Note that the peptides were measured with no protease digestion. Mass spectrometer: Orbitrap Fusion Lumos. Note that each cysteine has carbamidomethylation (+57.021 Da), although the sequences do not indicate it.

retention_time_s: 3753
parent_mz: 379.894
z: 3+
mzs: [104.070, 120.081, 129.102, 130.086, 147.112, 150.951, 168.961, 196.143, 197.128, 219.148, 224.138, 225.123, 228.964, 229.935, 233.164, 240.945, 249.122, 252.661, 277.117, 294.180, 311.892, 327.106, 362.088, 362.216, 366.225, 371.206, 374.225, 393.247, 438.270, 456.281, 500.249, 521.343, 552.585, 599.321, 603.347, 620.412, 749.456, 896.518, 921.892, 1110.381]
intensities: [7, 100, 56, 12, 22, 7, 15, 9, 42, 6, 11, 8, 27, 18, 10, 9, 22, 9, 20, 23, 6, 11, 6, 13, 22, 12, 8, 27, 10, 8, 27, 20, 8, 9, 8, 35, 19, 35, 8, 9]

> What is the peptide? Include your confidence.
QLFEVKVFK - 0.99

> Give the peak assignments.
- 120.081: imm. F
- 129.102: y1-18
- 130.086: y1-17
- 147.112: y1
- 197.128: y3(2+)
- 224.138: b2-18
- 225.123: b2-17
- 249.122: internal FE-28
- 252.661: y4-17(2+)
- 277.117: internal FE
- 294.180: y2
- 366.225: y6-18(2+)
- 371.206: b3-18
- 393.247: y3
- 456.281: internal EVKV
- 500.249: b4-18
- 521.343: y4
- 599.321: b5-18
- 620.412: y5
- 749.456: y6
- 896.518: y7